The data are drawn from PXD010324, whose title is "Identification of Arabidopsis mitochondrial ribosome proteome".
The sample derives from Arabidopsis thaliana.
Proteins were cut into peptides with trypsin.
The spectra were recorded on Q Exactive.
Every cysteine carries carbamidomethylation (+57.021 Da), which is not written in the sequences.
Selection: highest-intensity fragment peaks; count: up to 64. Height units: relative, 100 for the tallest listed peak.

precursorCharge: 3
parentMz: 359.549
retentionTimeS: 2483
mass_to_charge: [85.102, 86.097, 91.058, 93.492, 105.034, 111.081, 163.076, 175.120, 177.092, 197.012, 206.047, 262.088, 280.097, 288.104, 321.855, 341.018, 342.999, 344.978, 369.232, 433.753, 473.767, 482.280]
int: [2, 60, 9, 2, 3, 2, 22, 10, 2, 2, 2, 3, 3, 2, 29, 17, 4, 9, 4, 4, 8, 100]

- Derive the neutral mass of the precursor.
  1075.625 Da; that is (m/z − 1.00728) times 3.

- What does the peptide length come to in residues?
  It contains 9 residues.

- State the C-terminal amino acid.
  Arginine (R)

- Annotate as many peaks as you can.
  86.10 [imm L/I], 175.12 [y1], 321.86 [y8^3+], 369.23 [y6^2+], 433.75 [y7^2+], 473.77 [y8-NH3^2+], 482.28 [y4]

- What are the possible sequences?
  IPERVVHAR, fairly confident, 90%